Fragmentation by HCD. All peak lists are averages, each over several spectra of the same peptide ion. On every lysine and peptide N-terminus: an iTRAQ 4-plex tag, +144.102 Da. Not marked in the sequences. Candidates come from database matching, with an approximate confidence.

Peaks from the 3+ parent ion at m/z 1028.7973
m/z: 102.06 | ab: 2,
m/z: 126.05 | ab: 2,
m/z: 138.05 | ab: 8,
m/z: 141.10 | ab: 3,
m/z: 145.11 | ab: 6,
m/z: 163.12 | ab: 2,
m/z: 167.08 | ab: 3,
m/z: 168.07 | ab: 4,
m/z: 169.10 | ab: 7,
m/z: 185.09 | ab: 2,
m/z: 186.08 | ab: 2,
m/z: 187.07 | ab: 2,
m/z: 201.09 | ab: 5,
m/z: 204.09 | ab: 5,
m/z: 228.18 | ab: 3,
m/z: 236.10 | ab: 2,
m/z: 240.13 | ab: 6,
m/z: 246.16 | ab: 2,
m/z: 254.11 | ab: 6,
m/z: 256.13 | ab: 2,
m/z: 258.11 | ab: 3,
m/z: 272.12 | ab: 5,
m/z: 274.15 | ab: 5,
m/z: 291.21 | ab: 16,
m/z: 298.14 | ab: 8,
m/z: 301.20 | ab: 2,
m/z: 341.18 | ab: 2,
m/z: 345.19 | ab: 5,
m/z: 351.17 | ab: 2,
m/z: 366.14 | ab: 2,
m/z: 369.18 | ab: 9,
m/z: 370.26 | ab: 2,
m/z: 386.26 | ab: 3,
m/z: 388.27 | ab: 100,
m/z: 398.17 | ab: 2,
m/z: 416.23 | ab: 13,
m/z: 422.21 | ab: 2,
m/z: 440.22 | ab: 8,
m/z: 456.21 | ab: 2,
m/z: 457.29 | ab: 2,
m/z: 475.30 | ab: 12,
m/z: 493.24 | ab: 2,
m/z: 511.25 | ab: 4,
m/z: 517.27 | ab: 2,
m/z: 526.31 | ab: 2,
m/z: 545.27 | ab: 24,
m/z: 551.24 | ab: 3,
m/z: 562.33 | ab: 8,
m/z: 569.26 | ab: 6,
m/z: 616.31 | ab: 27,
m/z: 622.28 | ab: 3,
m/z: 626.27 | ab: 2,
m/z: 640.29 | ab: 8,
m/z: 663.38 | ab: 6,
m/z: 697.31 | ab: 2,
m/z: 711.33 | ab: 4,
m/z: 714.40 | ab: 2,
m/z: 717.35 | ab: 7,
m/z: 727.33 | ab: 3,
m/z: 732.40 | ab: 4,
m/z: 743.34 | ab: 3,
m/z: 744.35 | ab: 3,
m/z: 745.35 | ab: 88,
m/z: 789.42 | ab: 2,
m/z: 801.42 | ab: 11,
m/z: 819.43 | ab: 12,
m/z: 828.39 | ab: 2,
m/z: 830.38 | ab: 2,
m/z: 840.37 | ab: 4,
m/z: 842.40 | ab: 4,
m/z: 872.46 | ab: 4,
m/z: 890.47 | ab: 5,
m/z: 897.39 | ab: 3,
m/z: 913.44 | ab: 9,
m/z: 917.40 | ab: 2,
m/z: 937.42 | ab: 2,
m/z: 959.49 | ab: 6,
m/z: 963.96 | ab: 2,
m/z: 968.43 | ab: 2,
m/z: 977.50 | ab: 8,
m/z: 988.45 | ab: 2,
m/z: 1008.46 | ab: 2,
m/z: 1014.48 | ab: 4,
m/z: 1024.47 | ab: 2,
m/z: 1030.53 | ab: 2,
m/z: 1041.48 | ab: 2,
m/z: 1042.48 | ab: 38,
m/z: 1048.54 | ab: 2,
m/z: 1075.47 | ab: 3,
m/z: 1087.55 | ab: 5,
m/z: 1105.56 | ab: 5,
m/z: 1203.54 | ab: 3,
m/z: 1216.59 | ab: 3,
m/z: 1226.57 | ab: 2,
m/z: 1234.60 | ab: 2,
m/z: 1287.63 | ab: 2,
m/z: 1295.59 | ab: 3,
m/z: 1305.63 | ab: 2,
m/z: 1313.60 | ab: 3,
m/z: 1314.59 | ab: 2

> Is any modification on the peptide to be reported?
Yes, list phosphorylation on S24.

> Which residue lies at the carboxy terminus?
It is lysine (K).

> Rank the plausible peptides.
EAAEAEPAEPSSPAAEAEGASASS(+79.97)TSSPK [fairly high] or EAAEAEPAEPSSPAAEAEGASASST(+79.97)SSPK [very low] or EAAEAEPAEPSSPAAEAEGASAS(+79.97)STSSPK [very low]
The peaks do not settle the modification site.

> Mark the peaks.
[(291.21, "y_1"), (388.27, "y_2"), (475.30, "y_3"), (562.33, "y_4"), (663.38, "y_5"), (830.38, "y_6"), (917.40, "y_7"), (988.45, "y_8"), (1075.47, "y_9"), (1203.54, "y_11"), (274.15, "b_1"), (345.19, "b_2"), (416.23, "b_3"), (545.27, "b_4"), (616.31, "b_5"), (745.35, "b_6"), (842.40, "b_7"), (913.44, "b_8"), (1042.48, "b_9"), (1226.57, "b_11"), (1313.60, "b_12"), (370.26, "y_2-H2O"), (457.29, "y_3-H2O"), (732.40, "y_6-H3PO4"), (819.43, "y_7-H3PO4"), (890.47, "y_8-H3PO4"), (977.50, "y_9-H3PO4"), (1048.54, "y_10-H3PO4"), (1105.56, "y_11-H3PO4"), (1234.60, "y_12-H3PO4"), (1305.63, "y_13-H3PO4"), (727.33, "b_6-H2O"), (1024.47, "b_9-H2O"), (1295.59, "b_12-H2O"), (246.16, "a_1"), (517.27, "a_4"), (717.35, "a_6"), (1014.48, "a_9"), (141.10, "int PA-CO"), (167.08, "int PS-H2O"), (169.10, "int PA"), (185.09, "int PS"), (187.07, "int EG"), (201.09, "int AE"), (240.13, "int PAA"), (254.11, "int AAE-H2O"), (256.13, "int SPA"), (258.11, "int AEG"), (272.12, "int AAE"), (298.14, "int AEP"), (369.18, "int AEPA"), (440.22, "int PSSPA"), (511.25, "int PSSPAA"), (569.26, "int PAEPSS"), (102.06, "Imm-E"), (145.11, "tag ion"), (1314.59, "b_12 iso1")]

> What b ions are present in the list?
b1, b2, b3, b4, b5, b6, b7, b8, b9, b11 and b12.

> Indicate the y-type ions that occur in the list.
y1, y2, y3, y4, y5, y6, y7, y8, y9 and y11.